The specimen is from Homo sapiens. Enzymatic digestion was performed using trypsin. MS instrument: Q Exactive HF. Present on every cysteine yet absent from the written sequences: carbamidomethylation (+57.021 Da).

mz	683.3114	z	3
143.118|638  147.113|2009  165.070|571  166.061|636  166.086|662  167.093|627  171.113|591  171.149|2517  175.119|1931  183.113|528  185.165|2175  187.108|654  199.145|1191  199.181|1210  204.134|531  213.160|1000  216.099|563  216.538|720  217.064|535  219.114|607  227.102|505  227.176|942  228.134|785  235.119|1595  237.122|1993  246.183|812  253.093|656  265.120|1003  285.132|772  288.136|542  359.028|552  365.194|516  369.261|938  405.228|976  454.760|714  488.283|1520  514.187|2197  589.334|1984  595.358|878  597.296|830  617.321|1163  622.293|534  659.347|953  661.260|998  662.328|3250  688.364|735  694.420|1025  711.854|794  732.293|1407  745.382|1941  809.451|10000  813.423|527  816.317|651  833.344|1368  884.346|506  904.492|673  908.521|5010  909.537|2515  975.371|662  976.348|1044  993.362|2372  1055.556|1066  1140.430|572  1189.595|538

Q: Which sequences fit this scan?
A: LVRPEVDVM[Oxidation]CTAFHDNE
Confidence: 99%

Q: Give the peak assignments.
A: [(514.187, "y4"), (661.260, "y5"), (732.293, "y6"), (833.344, "y7"), (993.362, "y8"), (213.160, "b2"), (369.261, "b3"), (595.358, "b5"), (694.420, "b6"), (809.451, "b7"), (405.228, "b7²⁺"), (908.521, "b8"), (454.760, "b8²⁺"), (1055.556, "b9"), (816.317, "y7-NH3"), (975.371, "y8-H2O"), (976.348, "y8-NH3"), (185.165, "a2"), (219.114, "internal AF"), (227.102, "internal PE"), (253.093, "internal HD"), (285.132, "internal FH")]

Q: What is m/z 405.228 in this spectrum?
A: m/z 405.228, ion b7²⁺, the first 7 residues (LVRPEVD), charge 2+.

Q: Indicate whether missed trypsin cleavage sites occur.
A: No site was missed.

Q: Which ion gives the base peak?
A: The signal at m/z 809.451 corresponds to b7, namely the first 7 residues (LVRPEVD), charge 1+.